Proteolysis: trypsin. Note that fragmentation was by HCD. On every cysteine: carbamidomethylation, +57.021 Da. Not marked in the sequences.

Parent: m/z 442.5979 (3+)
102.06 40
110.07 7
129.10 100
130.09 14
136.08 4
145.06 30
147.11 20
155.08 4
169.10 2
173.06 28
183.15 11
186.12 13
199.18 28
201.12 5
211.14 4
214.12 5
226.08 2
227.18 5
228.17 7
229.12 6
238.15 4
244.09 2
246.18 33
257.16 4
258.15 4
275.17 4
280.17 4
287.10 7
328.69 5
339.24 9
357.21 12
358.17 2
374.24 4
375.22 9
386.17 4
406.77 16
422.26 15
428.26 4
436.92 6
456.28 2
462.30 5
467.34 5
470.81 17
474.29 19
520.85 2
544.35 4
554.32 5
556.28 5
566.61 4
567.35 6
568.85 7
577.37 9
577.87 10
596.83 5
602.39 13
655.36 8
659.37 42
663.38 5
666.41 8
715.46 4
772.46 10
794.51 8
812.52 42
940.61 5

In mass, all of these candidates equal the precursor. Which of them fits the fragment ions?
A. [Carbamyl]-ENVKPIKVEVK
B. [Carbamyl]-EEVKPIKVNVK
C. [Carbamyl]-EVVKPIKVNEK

Option: A; peptide: [Carbamyl]-ENVKPIKVEVK. b and y ions matched to peaks: 14 for A, 4 for B and 3 for C.

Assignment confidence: 0.99
Peaks accounted for:
y1-H2O	129.10
y7	812.52
immonium E	102.06
y2	246.18
a1	145.06
b1	173.06
y1	147.11
y4	474.29
y8 2+	470.81
y7 2+	406.77
y1-NH3	130.09
y5	602.39
NV-CO internal	186.12
y3-H2O	357.21
PI-CO internal	183.15
y10 2+ iso1	577.87
y3	375.22
y10 2+	577.37
KPI internal	339.24
PIKVEV internal	666.41
y7-H2O	794.51
b2	287.10
y2-H2O	228.17
y10-NH3 2+	568.85
PIKVE internal	567.35
p-NH3 3+	436.92
VE internal	229.12
VE-CO internal	201.12
y8	940.61
NV internal	214.12
KPIK internal	467.34
y8-NH3 2+	462.30
y6	715.46
PI internal	211.14
b3	386.17
y4-H2O	456.28
a3	358.17